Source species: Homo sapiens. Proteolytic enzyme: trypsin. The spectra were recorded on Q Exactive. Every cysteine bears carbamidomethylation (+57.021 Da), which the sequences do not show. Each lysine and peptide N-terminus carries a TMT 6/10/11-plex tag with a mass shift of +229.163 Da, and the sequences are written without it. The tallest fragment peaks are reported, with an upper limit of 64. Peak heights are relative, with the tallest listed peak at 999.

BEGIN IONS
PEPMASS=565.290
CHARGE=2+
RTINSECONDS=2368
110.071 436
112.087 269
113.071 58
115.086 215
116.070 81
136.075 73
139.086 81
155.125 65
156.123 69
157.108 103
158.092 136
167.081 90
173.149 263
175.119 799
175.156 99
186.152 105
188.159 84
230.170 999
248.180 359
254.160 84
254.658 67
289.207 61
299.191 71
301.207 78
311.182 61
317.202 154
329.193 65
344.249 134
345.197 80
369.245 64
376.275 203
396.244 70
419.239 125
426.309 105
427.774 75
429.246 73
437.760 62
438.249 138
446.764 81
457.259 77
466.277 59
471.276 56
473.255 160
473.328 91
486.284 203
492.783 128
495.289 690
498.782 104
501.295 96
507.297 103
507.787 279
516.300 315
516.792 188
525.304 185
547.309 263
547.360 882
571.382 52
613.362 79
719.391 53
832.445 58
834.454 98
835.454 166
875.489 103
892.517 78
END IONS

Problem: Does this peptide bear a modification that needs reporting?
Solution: Yes. To be listed: phosphorylation on T3.

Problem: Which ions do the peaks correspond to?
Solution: 175.12 y1 +R, 317.20 b1 +S, 157.11 y1-18, 158.09 y1-17, 547.31 b3-98, 429.25 b6-98(2+), 289.21 a1, 516.30 prec-98(2+), 112.09 immonium R-17, 230.17 intact tag

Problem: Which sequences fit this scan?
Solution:
  SFT[Phospho]PGRR 0.90

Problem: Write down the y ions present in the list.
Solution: y1.

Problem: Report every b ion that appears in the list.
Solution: b1.

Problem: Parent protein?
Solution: Pleckstrin homology domain-containing family G member 2 (PLEKHG2, Q9H7P9), residues 458 to 464.

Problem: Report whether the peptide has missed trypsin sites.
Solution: Yes, 1; the enzyme did not cut after R6.